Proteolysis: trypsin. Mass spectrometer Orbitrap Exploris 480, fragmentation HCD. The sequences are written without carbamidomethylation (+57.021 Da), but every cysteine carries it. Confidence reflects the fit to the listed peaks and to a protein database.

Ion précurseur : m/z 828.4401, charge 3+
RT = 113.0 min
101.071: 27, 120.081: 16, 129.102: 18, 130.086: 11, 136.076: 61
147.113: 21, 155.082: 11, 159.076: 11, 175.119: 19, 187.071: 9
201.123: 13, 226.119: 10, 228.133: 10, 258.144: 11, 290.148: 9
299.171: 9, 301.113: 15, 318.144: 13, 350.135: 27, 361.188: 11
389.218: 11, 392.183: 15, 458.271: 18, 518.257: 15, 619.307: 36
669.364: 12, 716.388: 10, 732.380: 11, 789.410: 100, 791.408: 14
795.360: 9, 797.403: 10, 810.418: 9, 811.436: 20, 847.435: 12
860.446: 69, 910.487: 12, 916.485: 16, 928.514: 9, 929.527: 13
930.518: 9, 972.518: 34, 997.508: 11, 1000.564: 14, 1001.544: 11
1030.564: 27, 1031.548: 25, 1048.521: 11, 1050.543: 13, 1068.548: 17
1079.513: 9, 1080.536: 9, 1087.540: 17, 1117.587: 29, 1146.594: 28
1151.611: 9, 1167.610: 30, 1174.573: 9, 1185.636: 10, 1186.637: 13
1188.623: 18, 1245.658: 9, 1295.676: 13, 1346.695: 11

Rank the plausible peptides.
GGADIFVHISAVQASGLAGLTENQK, probability 90%

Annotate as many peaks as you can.
101.07 → imm Q
120.08 → imm F
129.10 → y1-H2O
130.09 → y1-NH3
147.11 → y1
159.08 → int. SA
187.07 → int. AD
201.12 → int. IS
228.13 → int. VQ
258.14 → y2-NH3
299.17 → int. AVQ
301.11 → b4
389.22 → y3
518.26 → y4
619.31 → y5
732.38 → y6
789.41 → y7
797.40 → b8
860.45 → y8
910.49 → b9
997.51 → b10
1030.56 → y10
1050.54 → b11-H2O
1068.55 → b11
1117.59 → y11
1167.61 → b12
1188.62 → y12
1295.68 → b13

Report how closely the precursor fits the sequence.
By calculation the m/z is 828.4345, which means an error of +6.8 ppm.

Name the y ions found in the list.
y1, y3, y4, y5, y6, y7, y8, y10, y11 and y12.

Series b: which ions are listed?
b4, b8, b9, b10, b11, b12 and b13.

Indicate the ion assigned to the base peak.
For m/z 789.410, the assignment is y7: the last 7 residues (GLTENQK), charge 1+.